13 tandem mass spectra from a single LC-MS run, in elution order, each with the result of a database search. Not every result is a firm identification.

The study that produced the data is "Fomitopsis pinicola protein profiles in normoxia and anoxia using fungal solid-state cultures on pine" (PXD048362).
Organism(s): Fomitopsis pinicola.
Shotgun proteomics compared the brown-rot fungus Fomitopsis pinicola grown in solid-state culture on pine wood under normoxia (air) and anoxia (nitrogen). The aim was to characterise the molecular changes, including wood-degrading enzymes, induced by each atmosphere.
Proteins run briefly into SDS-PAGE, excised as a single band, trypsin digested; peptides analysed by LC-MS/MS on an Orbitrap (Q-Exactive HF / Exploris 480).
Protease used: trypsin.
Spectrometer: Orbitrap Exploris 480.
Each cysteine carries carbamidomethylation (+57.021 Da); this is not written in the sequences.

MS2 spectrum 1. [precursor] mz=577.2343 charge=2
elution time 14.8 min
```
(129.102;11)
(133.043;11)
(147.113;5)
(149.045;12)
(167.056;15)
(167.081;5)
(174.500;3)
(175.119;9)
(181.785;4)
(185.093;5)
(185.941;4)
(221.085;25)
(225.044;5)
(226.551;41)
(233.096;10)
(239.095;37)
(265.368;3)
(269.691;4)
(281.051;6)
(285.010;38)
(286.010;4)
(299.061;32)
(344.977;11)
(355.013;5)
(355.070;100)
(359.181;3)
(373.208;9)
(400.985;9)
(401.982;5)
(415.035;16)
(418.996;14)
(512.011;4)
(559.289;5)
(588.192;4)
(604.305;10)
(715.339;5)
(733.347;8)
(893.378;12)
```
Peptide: EMCENDTVR (90%)
Modifications: only the fixed ones | Formula: C43H72N14O19S2 | Precursor error: +0.1 ppm | Bond coverage: 4 of 8 | Precursor neutral mass: 1152.454 Da
Peak annotations:
imm C(cam)	133.04
y1	175.12
a2	233.10
y5	604.31
y6-H2O	715.34
y6	733.35
y7	893.38

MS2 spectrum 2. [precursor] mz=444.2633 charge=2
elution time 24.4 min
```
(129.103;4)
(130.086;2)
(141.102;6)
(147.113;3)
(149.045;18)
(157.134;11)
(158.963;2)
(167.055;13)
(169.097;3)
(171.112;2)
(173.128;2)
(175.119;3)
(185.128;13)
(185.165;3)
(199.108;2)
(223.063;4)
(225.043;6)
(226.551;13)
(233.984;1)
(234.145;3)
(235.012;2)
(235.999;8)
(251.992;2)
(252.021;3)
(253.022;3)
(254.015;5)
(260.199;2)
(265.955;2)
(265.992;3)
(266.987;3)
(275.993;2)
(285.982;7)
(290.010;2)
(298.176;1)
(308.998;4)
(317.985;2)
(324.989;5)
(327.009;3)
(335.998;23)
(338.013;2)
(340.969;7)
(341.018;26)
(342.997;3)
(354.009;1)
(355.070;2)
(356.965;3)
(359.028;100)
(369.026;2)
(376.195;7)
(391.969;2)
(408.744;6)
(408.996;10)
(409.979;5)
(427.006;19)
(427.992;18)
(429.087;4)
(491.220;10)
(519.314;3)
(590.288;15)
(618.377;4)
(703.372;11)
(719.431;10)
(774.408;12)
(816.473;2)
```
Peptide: APTVTSALK (90%)
Modifications: none | Formula: C39H70N10O13 | Precursor error: -0.4 ppm | Bond coverage: 6 of 8 | Precursor neutral mass: 886.512 Da
Peak annotations:
y1-H2O	129.10
y1-NH3	130.09
a2	141.10
y1	147.11
b2	169.10
y2	260.20
y8²⁺	408.74
y5	519.31
y6	618.38
y7	719.43
y8	816.47

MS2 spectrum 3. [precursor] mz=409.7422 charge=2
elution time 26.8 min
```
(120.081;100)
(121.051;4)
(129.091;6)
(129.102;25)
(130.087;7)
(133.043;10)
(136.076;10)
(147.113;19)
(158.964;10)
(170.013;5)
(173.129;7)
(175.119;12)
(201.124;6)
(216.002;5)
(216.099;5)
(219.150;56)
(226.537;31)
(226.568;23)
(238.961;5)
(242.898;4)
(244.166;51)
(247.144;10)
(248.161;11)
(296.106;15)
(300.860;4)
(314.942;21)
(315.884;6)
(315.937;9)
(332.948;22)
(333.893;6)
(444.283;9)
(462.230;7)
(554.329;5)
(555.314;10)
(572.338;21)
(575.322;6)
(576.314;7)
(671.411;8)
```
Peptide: FVQSLPK (99%)
Modifications: none | Formula: C39H63N9O10 | Precursor error: +0.1 ppm | Bond coverage: 6 of 6 | Precursor neutral mass: 817.470 Da
Peak annotations:
imm F	120.08
y1-H2O	129.10
y1-NH3	130.09
y1	147.11
int(SL-CO)	173.13
int(SL)	201.12
int(QS)	216.10
a2	219.15
y2	244.17
b2	247.14
y4	444.28
b4	462.23
y5-H2O	554.33
y5-NH3	555.31
y5	572.34
b5	575.32
y6	671.41

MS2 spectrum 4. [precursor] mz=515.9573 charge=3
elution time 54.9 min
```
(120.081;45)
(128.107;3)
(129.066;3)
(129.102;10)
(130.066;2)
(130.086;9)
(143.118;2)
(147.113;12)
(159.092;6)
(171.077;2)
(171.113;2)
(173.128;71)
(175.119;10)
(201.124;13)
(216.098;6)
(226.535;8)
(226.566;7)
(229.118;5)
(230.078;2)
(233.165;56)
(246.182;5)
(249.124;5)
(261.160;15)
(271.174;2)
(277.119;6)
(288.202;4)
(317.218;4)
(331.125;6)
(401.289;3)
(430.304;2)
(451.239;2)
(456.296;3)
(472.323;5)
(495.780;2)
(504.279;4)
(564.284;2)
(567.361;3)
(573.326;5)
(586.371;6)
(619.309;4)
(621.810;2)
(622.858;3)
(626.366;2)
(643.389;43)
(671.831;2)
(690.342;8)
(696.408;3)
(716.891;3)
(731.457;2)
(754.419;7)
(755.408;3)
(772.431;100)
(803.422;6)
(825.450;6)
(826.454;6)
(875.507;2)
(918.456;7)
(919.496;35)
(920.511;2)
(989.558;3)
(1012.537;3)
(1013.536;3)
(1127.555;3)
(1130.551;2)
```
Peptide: LGMVGVNGSKFPAIR (90%)
Modifications: none | Formula: C69H116N20O18S | Precursor error: +0.2 ppm | Bond coverage: 10 of 14 | Precursor neutral mass: 1544.850 Da
Peak annotations:
imm F	120.08
a2	143.12
b2	171.11
y1	175.12
y2-NH3	271.17
y2	288.20
y4	456.30
y11²⁺	573.33
y12²⁺	622.86
y14²⁺	716.89
y6	731.46
y8	875.51
y9	989.56
Probable second peptide in the scan: SLTNDWEEHLAVK (3+, m/z 514.59): y1 147.11, b2 201.12, y2 246.18, y3 317.22, y4 430.30, y5 567.36, y6 696.41, y7 825.45

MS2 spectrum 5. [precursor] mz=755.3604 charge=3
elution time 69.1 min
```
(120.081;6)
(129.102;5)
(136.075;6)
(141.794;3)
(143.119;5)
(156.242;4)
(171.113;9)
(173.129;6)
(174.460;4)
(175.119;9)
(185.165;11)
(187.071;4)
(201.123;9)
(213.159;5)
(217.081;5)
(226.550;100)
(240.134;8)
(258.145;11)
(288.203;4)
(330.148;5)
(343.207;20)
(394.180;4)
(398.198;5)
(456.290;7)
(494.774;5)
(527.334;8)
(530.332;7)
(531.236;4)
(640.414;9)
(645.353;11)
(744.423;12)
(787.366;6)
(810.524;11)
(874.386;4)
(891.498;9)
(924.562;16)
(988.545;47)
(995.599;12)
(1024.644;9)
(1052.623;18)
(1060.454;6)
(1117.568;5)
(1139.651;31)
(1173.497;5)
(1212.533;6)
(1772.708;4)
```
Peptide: HFVM(ox)QQSGESEPFVDEILR (99%)
Modifications: oxidation on M4 | Formula: C99H150N26O33S | Precursor error: +0.6 ppm | Bond coverage: 13 of 18 | Precursor neutral mass: 2263.059 Da
Peak annotations:
imm F	120.08
y1	175.12
y2	288.20
b5²⁺	330.15
b6²⁺	394.18
y8²⁺	494.77
y4	530.33
b4	531.24
y5	645.35
y6	744.42
b6	787.37
b7	874.39
y7	891.50
y8	988.55
b9	1060.45
y9	1117.57
b11-CH4SO	1212.53

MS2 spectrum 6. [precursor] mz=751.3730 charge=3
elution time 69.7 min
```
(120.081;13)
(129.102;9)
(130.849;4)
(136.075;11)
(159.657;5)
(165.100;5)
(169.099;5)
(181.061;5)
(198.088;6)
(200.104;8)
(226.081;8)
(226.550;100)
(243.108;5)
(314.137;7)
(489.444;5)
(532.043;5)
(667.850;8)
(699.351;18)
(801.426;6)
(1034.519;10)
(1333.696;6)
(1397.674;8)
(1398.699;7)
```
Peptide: QNPDTIVSPPTDWGTVLHM(ox)K (60%)
Precursor neutral mass: 2251.097 Da
Peak annotations:
y1-H2O	129.10
b2-NH3	226.08
b2	243.11
y12²⁺	699.35
y7	801.43
y12-CH4SO	1333.70
y12	1397.67

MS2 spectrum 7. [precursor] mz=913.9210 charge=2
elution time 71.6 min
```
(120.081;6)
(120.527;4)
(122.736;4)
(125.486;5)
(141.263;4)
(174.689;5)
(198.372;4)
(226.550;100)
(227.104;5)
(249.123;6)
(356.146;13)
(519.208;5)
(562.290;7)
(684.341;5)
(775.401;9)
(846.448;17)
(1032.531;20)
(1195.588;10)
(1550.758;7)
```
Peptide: FEPEEYWANVSQTAR (90%)
Modifications: none | Formula: C82H115N21O27 | Precursor error: +0.2 ppm | Bond coverage: 5 of 14 | Precursor neutral mass: 1825.827 Da
Peak annotations:
imm F	120.08
a2	249.12
int(EPE)	356.15
int(PEEY)	519.21
y5	562.29
y7	775.40
y8	846.45
y9	1032.53
y10	1195.59

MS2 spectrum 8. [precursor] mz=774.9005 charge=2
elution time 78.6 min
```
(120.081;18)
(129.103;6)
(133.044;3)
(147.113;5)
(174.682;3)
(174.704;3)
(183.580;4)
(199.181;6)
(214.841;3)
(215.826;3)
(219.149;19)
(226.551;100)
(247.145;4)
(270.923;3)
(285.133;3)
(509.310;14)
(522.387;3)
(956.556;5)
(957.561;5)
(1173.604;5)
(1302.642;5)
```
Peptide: VFEGCGPQVMALLK (90%)
Modifications: only the fixed ones | Formula: C69H113N17O19S2 | Precursor error: +1.6 ppm | Bond coverage: 4 of 13 | Precursor neutral mass: 1547.786 Da
Peak annotations:
imm F	120.08
y1-H2O	129.10
imm C(cam)	133.04
y1	147.11
a2	219.15
b2	247.15
y9	956.56
y9+i	957.56
y11	1173.60
y12	1302.64

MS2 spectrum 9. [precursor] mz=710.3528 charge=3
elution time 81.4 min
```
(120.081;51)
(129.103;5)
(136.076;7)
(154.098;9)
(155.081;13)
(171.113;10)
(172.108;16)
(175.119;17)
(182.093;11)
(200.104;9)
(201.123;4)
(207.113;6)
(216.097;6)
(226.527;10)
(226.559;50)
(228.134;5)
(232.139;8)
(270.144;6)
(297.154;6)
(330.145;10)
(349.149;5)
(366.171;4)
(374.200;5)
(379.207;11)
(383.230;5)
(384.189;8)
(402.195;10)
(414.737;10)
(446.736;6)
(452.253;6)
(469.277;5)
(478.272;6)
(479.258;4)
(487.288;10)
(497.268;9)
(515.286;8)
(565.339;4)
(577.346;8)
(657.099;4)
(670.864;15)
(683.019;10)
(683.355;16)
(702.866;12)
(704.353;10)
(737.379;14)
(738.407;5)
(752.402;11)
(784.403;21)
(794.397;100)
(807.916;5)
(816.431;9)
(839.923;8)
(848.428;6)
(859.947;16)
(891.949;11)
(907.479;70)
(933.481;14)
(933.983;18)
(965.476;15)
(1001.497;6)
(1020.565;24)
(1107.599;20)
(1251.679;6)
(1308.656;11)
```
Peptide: QAFSQYGNILDSIVM(ox)RDR (90%)
Modifications: oxidation on M15 | Formula: C91H145N27O30S | Precursor error: -0.3 ppm | Bond coverage: 7 of 17 | Precursor neutral mass: 2128.037 Da
Peak annotations:
imm F	120.08
imm Y	136.08
a2	172.11
y1	175.12
b2-H2O	182.09
b2	200.10
b3-NH3	330.15
int(QYG)	349.15
y7-CH4SO²⁺	414.74
y7²⁺	446.74
y12-CH4SO²⁺	670.86
y12²⁺	702.87
precursor-H2O³⁺	704.35
y13-CH4SO²⁺	752.40
y13²⁺	784.40
y14-CH4SO²⁺	816.43
y14-NH3²⁺	839.92
y14²⁺	848.43
y15-CH4SO²⁺	859.95
y15²⁺	891.95
y16-CH4SO²⁺	933.48
y16-CH4SO²⁺+i	933.98
y16²⁺	965.48

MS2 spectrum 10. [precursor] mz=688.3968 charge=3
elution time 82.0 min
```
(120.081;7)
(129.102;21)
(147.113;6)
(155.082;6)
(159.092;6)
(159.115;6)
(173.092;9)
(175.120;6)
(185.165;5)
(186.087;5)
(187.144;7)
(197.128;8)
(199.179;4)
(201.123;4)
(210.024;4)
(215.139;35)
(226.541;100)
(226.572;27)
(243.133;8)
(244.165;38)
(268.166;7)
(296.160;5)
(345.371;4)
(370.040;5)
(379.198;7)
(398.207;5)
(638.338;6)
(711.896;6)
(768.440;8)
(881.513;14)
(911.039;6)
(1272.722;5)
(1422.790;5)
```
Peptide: EIATILGQLDKPIDVNVPK (90%)
Modifications: none | Formula: C93H159N23O29 | Precursor error: +0.6 ppm | Bond coverage: 6 of 18 | Precursor neutral mass: 2062.169 Da
Peak annotations:
y1-H2O	129.10
y1	147.11
a2	215.14
b2	243.13
y2	244.17
b3-H2O	296.16
y13²⁺	711.90
y14²⁺	768.44
y8	881.51
y17²⁺	911.04
y13	1422.79

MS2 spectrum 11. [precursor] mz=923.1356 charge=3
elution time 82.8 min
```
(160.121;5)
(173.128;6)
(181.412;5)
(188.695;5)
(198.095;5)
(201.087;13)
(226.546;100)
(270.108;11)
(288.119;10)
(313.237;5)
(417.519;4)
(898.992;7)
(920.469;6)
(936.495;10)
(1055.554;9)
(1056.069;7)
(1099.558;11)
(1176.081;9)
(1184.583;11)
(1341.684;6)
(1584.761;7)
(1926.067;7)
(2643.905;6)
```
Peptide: AESIQEAIEIVNENKYGNGTAIFTR (90%)
Modifications: none | Formula: C120H191N33O42 | Precursor error: +0.9 ppm | Bond coverage: 7 of 24 | Precursor neutral mass: 2766.385 Da
Peak annotations:
b2	201.09
b3-H2O	270.11
b3	288.12
y9	936.50
y19²⁺	1055.55
y10	1099.56
y12	1341.68
y14	1584.76

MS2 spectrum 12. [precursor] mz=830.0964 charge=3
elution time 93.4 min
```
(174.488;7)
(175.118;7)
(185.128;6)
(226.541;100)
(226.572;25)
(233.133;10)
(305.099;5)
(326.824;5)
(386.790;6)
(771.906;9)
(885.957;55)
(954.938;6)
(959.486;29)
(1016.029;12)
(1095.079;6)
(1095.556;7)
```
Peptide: LADGTLFPMPITLDVSREDIER (90%)
Modifications: none | Formula: C109H178N28O36S | Precursor error: -0.2 ppm | Bond coverage: 7 of 21 | Precursor neutral mass: 2487.267 Da
Peak annotations:
y1	175.12
b2	185.13
y13²⁺	771.91
y15²⁺	885.96
y16²⁺	959.49
y17²⁺	1016.03
y19²⁺	1095.08

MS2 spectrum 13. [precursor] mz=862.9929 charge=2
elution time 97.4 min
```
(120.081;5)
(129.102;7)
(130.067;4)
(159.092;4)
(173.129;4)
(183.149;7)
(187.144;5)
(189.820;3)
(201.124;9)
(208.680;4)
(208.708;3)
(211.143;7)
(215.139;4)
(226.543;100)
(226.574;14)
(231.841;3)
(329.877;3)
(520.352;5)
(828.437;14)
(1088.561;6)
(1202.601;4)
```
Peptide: SLLPILLM(ox)PAAWQQK (60%)
Precursor neutral mass: 1723.971 Da
Peak annotations:
y1-H2O	129.10
imm W	159.09
a2	173.13
b2	201.12
y7	828.44
y9	1088.56